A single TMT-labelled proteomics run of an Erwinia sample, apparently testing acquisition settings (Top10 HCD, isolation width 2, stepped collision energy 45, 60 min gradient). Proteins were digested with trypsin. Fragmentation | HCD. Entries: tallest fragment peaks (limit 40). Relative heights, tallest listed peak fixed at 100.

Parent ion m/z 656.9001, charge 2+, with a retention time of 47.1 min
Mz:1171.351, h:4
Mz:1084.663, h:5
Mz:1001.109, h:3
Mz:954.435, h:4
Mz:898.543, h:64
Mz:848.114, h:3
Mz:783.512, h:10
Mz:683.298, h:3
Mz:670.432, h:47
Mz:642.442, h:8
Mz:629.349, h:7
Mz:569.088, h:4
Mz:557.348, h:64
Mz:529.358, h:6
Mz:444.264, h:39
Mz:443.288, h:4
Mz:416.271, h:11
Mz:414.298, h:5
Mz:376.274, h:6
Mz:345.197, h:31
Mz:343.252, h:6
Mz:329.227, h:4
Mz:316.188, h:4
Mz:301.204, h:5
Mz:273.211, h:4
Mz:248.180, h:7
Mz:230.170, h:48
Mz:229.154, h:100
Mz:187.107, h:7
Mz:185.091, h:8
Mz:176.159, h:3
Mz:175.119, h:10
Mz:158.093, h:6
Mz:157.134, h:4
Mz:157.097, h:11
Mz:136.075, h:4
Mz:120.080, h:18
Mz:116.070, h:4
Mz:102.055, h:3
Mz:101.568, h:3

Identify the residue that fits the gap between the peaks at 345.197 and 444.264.
Taking the difference yields 99.067, in agreement with valine (V), residue mass 99.068.

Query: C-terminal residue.
L/I = leucine or isoleucine.

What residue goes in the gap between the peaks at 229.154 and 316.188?
The gap amounts to 87.034; the matching residue is serine (S) at residue mass 87.032.

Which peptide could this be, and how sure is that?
{"(tmt)-DVLLLDVSPL": "probable"}

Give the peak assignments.
m/z 157.097: SP-CO internal
m/z 185.091: SP internal
m/z 187.107: VS internal
m/z 229.154: y2
m/z 230.170: cleaved tag
m/z 316.188: y3
m/z 345.197: b1
m/z 416.271: a2
m/z 444.264: b2
m/z 529.358: a3
m/z 557.348: b3
m/z 670.432: b4
m/z 783.512: b5
m/z 898.543: b6

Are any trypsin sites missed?
No missed cleavages.

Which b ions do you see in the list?
b1, b2, b3, b4, b5 and b6.